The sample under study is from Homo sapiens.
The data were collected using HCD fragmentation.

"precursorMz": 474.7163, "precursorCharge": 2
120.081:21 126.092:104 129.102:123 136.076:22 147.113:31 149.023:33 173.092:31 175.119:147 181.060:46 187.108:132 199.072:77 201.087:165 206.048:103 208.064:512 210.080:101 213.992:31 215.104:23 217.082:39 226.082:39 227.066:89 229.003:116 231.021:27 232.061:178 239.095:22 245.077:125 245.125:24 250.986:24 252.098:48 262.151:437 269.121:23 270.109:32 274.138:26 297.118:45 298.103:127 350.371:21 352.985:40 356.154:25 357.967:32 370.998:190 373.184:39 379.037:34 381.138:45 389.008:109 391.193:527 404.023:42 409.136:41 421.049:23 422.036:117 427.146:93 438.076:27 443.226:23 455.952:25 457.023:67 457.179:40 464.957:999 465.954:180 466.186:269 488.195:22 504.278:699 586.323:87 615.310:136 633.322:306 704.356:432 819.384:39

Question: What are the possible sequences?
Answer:
  EN(+0.98)AELESR, probability 99%

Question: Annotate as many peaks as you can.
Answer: 173.092 (int. AE-CO), 175.119 (y1), 201.087 (int. AE), 217.082 (a2), 227.066 (b2-H2O), 245.077 (b2), 245.125 (y2-NH3), 262.151 (y2), 298.103 (b3-H2O), 373.184 (y3-H2O), 391.193 (y3), 427.146 (b4-H2O), 504.278 (y4), 615.310 (y5-H2O), 633.322 (y5), 704.356 (y6), 819.384 (y7)

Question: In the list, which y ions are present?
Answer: y1, y2, y3, y4, y5, y6 and y7.

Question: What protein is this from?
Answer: Keratin, type I cuticular Ha2 (KRT32, Q14532), residues 120 to 127 (shared; other genes: 1).

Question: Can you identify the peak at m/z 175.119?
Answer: m/z 175.119, ion y1, the last residue (R), charge 1+.

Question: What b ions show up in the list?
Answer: b2.